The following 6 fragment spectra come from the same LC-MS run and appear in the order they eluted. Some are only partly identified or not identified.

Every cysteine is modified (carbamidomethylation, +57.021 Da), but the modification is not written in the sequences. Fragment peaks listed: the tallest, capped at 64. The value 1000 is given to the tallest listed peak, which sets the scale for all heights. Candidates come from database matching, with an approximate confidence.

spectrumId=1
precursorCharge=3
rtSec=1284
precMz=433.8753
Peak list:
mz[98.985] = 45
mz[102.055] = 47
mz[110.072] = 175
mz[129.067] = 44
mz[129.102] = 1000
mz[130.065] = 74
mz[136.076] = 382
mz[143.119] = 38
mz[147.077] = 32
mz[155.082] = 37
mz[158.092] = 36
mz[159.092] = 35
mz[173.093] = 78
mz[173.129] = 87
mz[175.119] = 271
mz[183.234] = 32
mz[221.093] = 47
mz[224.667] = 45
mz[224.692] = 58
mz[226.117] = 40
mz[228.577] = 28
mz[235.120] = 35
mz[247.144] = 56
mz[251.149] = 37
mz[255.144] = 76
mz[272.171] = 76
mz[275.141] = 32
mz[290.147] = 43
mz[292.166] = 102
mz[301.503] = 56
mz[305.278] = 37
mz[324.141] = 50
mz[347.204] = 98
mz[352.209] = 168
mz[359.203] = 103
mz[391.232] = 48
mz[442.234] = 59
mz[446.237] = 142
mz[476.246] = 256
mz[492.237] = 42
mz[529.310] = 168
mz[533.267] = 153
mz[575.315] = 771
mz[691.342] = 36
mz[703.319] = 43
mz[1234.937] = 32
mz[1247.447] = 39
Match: SPHWTGTSSSPR
Confidence in the match: firm, 98%
PTMs: none
Chemical formula: C55H82N18O19
Error: +2.8 ppm
Matched intensity: 20%
Backbone bonds with an ion: 6 of 11
Observed mass: 1298.604 Da
Stretches of unproven order: S1-T5, G6-T7
Peak labels:
ion	m/z
immonium H	110.072
y1-NH3+	158.092
immonium W	159.092
y1+	175.119
y2-NH3+	255.144
y2+	272.171
y3+	359.203
y4+	446.237
y5+	533.267
y7+	691.342

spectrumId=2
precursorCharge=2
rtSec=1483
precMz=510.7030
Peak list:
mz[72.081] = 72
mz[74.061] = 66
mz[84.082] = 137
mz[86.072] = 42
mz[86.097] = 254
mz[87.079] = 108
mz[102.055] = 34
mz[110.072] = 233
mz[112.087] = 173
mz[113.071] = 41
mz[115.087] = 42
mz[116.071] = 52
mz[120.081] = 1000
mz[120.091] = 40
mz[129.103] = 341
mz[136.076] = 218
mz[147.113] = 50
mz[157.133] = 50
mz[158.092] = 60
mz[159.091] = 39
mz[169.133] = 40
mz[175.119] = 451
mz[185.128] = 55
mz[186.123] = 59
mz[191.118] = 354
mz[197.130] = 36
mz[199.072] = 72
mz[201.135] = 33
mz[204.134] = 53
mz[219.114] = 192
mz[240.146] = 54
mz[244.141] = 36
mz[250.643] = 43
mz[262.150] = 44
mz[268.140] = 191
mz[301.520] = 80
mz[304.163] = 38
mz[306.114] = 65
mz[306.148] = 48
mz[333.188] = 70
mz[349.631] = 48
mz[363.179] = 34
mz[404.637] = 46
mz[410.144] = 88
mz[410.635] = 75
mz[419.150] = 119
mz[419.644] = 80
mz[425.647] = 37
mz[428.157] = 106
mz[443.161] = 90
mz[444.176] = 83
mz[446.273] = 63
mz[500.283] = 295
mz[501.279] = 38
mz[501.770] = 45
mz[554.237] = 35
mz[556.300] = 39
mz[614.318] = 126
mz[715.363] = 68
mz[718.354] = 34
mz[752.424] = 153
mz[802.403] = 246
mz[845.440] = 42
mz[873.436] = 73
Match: no peptide assigned
Observed mass: 1019.391 Da

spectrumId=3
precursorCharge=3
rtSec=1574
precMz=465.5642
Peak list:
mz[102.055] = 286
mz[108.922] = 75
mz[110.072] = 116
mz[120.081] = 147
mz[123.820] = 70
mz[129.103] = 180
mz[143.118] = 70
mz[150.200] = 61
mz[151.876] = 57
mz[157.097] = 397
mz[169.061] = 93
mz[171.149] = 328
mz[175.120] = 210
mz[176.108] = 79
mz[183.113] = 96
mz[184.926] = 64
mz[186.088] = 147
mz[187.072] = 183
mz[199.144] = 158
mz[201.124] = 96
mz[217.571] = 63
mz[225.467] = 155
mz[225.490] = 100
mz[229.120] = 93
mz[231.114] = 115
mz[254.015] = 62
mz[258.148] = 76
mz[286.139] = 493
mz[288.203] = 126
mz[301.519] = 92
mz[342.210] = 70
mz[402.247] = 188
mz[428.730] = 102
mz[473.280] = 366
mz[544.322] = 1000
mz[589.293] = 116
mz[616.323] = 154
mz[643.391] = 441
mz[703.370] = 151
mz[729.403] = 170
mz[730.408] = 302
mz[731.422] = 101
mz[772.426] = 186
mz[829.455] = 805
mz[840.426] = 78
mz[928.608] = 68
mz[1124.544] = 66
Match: none found
Observed mass: 1393.671 Da
Some peaks fit a peptide that may have been co-isolated: VGEVAANIR (2+), giving b2+ 157.097, y1+ 175.120, b3+ 286.139, y2+ 288.203, y3+ 402.247, y4+ 473.280, y5+ 544.322, y6+ 643.391, y7+ 772.426, y8+ 829.455

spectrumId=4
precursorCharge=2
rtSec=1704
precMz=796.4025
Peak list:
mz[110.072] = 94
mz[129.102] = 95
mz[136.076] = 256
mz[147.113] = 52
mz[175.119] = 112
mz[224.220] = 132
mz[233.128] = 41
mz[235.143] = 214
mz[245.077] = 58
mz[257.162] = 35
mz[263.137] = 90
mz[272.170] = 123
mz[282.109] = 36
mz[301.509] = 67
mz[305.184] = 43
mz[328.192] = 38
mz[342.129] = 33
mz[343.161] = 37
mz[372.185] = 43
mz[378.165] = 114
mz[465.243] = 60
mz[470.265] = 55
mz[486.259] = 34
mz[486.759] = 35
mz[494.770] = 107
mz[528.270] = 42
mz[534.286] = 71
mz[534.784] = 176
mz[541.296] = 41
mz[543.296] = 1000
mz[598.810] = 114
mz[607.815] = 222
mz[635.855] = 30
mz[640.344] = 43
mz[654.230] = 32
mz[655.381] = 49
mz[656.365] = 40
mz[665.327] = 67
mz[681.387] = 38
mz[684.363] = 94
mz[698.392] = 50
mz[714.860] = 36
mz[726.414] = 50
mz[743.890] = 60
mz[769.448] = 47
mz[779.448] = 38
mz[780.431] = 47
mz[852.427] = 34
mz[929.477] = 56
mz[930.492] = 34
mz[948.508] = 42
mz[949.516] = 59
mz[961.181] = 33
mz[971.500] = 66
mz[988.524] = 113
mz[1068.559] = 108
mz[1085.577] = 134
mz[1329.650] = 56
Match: YVDEPPYATAGRPR
Confidence in the match: good, 90%
PTMs: none
Chemical formula: C71H106N20O22
Error: +7.2 ppm
Matched intensity: 66%
Backbone bonds with an ion: 7 of 13
Organism: Streptomyces peucetius
Observed mass: 1590.790 Da
Stretches of unproven order: P6-R12
Peak labels:
ion	m/z
immonium Y	136.076
y1+	175.119
a2+	235.143
int. DE	245.077
b2+	263.137
y2+	272.170
int. DEP	342.129
b3+	378.165
y9-NH3++	486.259
y9-NH3++ isotope	486.759
y9++	494.770
y10-H2O++	534.286
y10-NH3++	534.784
y10++	543.296
y11-H2O++	598.810
y11++	607.815
y6-NH3+	640.344
y12++	665.327
y13++	714.860
y9-NH3+	971.500
y9+	988.524
y10-NH3+	1068.559
y10+	1085.577
y12+	1329.650

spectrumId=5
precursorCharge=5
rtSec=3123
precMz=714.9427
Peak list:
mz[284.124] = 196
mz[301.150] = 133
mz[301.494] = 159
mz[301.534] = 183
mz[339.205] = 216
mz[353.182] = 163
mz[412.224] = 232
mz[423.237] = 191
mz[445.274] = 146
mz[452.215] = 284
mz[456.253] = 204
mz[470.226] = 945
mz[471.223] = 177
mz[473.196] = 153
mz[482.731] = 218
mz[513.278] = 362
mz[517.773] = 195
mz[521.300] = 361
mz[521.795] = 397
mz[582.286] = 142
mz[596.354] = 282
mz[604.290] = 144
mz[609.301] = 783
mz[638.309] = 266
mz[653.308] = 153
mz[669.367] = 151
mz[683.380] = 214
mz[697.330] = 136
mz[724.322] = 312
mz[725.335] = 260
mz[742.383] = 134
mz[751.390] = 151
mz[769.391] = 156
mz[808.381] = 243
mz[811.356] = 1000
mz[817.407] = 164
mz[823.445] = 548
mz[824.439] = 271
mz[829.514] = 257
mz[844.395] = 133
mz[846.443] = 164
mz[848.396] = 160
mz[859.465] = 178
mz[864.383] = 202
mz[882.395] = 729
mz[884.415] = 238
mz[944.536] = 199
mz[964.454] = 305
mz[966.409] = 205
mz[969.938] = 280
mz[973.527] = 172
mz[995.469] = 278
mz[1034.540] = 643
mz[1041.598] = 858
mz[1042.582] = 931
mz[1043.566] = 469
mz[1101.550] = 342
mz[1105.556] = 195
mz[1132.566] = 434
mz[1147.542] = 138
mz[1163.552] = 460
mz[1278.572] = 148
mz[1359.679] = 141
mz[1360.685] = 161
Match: no peptide assigned
Observed mass: 3569.677 Da

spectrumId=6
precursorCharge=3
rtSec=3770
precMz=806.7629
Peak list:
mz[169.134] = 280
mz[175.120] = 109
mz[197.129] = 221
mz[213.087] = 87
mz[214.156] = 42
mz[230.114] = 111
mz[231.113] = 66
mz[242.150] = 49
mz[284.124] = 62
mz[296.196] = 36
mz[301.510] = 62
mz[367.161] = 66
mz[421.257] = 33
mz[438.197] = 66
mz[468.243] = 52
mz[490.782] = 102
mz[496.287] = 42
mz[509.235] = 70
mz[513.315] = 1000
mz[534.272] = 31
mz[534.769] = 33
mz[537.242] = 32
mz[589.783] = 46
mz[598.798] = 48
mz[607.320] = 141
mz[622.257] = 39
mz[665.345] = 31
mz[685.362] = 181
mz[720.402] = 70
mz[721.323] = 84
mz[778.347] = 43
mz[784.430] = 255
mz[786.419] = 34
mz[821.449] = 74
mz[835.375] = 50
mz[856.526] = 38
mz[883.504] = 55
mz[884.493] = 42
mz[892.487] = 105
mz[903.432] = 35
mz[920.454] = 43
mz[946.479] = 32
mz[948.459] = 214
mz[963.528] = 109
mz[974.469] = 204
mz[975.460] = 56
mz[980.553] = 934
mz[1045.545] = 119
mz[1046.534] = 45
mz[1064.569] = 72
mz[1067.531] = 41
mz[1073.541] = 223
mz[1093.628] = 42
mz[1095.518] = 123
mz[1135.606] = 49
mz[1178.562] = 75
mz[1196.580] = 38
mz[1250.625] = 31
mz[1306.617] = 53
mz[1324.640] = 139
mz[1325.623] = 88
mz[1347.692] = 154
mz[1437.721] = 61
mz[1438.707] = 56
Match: no peptide assigned
Observed mass: 2417.267 Da

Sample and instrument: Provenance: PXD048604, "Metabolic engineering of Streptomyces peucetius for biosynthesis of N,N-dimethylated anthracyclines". Sample species: Streptomyces peucetius subsp. caesius. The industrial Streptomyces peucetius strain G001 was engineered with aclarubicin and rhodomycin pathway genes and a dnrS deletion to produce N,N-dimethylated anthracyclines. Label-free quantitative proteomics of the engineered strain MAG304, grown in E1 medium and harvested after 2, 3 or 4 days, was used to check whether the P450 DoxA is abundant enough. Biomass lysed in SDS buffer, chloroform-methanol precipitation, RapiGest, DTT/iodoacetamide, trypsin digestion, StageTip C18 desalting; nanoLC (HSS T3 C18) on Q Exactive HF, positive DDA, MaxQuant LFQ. Enzyme used for proteolysis: trypsin. Fragment spectra were generated by HCD and measured on Q Exactive HF.